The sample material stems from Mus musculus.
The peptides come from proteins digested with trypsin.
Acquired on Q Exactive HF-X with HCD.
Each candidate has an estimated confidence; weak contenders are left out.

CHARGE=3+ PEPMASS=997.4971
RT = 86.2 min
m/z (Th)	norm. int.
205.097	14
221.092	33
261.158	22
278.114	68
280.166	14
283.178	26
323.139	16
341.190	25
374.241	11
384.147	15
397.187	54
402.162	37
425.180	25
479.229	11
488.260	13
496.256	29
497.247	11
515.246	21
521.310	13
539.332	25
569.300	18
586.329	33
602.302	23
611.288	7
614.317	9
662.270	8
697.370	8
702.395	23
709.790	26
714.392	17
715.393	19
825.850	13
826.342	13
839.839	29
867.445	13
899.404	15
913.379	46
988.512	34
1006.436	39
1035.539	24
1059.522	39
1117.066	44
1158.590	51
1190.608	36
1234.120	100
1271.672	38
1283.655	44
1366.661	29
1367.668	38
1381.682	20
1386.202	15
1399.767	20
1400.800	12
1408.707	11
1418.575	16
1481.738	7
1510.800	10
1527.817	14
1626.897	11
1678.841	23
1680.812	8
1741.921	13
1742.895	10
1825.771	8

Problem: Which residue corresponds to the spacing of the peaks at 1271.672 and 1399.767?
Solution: The gap is 128.095, which matches lysine (K), residue mass 128.095.

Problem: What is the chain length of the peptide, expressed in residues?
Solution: Its length is 26 residues.

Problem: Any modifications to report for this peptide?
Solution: No reportable modification.

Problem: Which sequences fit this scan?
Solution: {"GYGFVSFYNDVDVQKIVESQINFHGK": "99%"}

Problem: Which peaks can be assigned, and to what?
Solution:
mz,ion
1234.120,y21 2+
278.114,b3
397.187,a4
1158.590,y10
1117.066,y19 2+
1283.655,y22 2+
1059.522,y9
1271.672,y11
1190.608,y20 2+
221.092,b2
425.180,b4
341.190,y3
1035.539,y18 2+
602.302,y5
1399.767,y12
715.393,y6
1527.817,y13
205.097,int(GF)
488.260,y4
1741.921,y15
1626.897,y14
1510.800,y13-NH3
611.288,b6

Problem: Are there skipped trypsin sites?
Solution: It contains 1, located after K15.

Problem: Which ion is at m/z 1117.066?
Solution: That's y19 2+ at m/z 1117.066, in other words the last 19 residues (YNDVDVQKIVESQINFHGK), charge 2+.